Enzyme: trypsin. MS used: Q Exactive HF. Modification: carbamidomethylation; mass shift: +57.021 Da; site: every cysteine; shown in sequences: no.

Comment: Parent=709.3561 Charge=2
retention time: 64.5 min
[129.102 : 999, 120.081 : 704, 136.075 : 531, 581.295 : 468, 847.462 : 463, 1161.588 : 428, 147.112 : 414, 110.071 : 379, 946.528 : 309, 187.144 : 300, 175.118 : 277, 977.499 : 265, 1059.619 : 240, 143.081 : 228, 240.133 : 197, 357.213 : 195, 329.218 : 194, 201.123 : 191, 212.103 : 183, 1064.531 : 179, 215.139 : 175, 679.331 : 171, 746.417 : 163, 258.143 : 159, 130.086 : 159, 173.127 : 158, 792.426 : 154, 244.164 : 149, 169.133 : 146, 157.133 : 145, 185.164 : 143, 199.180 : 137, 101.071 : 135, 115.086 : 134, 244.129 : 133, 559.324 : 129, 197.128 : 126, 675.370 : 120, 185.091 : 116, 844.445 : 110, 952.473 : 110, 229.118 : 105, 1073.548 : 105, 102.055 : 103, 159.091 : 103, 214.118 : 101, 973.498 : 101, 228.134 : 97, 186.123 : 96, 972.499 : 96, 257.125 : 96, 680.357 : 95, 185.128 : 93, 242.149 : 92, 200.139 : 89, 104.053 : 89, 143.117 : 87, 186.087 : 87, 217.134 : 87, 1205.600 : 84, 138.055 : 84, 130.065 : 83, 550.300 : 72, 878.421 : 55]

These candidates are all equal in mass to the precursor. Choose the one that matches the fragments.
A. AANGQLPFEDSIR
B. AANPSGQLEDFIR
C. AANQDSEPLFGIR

Which one? B, AANPSGQLEDFIR. Totals of matched b and y ions: 5 for A, 10 for B and 5 for C.

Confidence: 0.99
Matched peaks: 175.118 is y1; 550.300 is y4; 679.331 is y5; 792.426 is y6; 977.499 is y8; 1064.531 is y9; 1161.588 is y10; 581.295 is y10++; 143.081 is b2; 257.125 is b3; 115.086 is a2; 101.071 is Imm-Q; 102.055 is Imm-E; 120.081 is Imm-F
Looks chimeric with: LSGVLVTAAASTVAR/2 at m/z 708.42, with 201.123 is b2; 258.143 is b3; 357.213 is b4; 746.417 is y8; 847.462 is y9; 946.528 is y10; 1059.619 is y11